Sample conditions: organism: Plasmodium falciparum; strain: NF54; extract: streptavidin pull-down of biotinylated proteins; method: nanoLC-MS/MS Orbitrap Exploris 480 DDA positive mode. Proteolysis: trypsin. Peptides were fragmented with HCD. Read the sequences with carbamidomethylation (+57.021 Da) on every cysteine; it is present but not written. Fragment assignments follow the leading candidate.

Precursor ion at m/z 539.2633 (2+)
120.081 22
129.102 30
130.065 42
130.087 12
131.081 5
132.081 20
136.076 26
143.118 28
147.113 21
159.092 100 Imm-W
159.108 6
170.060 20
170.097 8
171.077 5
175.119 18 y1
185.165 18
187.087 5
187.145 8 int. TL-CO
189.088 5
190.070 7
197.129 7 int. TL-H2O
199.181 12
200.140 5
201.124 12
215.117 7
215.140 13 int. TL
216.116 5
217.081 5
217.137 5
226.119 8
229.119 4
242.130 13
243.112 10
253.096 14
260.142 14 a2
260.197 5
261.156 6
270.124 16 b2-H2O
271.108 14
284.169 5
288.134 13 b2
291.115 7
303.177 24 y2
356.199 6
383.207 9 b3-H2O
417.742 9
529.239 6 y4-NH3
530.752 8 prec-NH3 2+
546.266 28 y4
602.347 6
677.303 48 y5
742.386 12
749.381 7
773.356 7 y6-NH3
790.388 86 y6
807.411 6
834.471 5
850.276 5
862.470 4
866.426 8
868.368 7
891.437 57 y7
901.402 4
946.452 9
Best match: WTLMNEQR (confidence 0.99)
Modifications: none | Precursor error: +4.4 ppm | Explained intensity: 48% | Backbone bonds with an ion: 6 of 7 | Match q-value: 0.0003 | Residues whose order the peaks leave open: N5-E6